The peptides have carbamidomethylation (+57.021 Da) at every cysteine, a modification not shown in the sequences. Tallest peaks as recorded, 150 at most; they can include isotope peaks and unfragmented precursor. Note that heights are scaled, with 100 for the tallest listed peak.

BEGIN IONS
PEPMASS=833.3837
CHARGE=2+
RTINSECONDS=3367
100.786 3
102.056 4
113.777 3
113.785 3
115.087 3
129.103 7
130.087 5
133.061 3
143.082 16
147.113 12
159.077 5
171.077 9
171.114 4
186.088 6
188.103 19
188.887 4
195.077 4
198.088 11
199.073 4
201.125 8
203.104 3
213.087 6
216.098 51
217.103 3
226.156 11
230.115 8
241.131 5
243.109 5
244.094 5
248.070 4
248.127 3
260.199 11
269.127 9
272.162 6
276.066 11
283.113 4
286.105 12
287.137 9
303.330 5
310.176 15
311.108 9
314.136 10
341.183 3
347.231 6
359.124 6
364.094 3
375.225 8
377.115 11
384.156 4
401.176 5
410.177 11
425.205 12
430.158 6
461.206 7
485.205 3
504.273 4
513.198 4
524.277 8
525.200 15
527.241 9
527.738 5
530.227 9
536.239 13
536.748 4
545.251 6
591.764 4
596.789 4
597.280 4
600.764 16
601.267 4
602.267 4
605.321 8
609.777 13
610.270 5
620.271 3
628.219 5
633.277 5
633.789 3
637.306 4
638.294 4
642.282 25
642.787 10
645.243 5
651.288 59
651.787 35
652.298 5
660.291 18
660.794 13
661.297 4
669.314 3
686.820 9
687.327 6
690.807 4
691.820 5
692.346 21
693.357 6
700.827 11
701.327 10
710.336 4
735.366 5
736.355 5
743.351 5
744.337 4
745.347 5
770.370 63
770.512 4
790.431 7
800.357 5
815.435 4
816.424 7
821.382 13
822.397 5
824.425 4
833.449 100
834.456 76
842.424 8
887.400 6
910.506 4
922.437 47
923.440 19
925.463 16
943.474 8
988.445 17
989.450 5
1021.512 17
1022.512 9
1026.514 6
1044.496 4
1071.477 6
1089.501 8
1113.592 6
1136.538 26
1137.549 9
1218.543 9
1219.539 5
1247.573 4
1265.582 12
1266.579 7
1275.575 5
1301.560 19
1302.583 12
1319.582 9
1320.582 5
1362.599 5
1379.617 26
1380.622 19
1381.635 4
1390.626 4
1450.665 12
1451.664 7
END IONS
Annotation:
mz,ion
102.06,imm(E)
129.10,y1-18
130.09,y1-17
147.11,y1
188.10,a2
198.09,b2-18
199.07,b2-17
216.10,b2
217.10,b2+i
260.20,y2
269.13,b3-18
287.14,b3
359.12,internal-NED
375.23,y3
384.16,b4-17
401.18,b4
430.16,internal-ANED
504.27,y4
513.20,b5-17
530.23,b5
605.32,y5
628.22,b6-17
645.24,b6
692.35,y6
821.38,y7
922.44,y8
923.44,y8+i
1021.51,y9
1022.51,y9+i
1136.54,y10
1137.55,y10+i
1247.57,y11-18
1265.58,y11
1266.58,y11+i
1362.60,y12-17
1379.62,y12
1380.62,y12+i
1381.64,y12+2i
1450.67,y13
1451.66,y13+i
Putative IDs:
1. NTANEDVTESTEDLK | 0.90
PTMs: none
Mass error: +9.1 ppm
Intensity explained: 30%
Bond coverage: 13 of 14
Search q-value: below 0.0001
Order taken from the database: N1-T2

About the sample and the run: enzyme=trypsin. Spectra were acquired by HCD fragmentation.